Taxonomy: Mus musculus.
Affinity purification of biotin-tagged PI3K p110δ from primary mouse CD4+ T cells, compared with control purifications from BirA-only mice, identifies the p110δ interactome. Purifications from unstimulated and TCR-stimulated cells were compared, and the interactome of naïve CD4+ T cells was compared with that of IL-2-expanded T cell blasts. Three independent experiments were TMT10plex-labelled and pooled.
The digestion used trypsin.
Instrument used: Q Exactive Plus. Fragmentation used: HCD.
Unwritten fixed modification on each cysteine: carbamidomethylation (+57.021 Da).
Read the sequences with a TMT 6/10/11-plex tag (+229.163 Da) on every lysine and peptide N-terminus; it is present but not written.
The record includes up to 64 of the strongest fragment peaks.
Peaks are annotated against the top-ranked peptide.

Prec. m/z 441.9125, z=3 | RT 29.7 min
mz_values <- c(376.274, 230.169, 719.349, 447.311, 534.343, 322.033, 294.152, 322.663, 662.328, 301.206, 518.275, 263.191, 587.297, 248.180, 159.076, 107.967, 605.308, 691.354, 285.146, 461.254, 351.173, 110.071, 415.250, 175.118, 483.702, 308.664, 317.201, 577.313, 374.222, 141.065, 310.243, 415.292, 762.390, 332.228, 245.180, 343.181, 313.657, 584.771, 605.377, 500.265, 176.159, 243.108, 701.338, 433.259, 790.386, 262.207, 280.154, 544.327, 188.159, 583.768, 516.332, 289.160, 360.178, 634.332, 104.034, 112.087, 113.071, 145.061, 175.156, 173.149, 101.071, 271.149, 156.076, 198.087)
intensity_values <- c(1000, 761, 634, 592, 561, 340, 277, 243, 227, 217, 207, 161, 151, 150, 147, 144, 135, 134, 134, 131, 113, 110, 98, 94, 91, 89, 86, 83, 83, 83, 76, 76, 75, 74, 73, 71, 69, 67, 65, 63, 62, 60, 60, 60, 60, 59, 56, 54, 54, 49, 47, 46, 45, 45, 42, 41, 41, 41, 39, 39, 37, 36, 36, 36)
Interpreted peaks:
  376.27 y1 +K
  447.31 y2 +A
  534.34 y3 +S
  605.38 y4 +A
  317.20 b1 +S
  374.22 b2 +G
  461.25 b3 +S
  518.28 b4 +G
  605.31 b5 +S
  662.33 b6 +G
  719.35 b7 +G
  790.39 b8 +A
  516.33 y3-H2O
  500.27 b4-H2O
  587.30 b5-H2O
  701.34 b7-H2O
  433.26 a3
  577.31 a5
  634.33 a6
  691.35 a7
  762.39 a8
  141.07 internal AS-H2O
  145.06 internal GS
  159.08 internal AS
  230.17 intact tag
Top hit: SGSGSGGASAK
Confidence in the match: very high
Elemental formula: C48[13C]8H96N14[15N]2O20 | Precursor mass error: -3.0 ppm | Intensity explained: 61% | Backbone bonds with an ion: 10 of 10 | Protein match: Serine/threonine-protein kinase WNK1 (Wnk1, P83741) | Order not shown by the fragments: none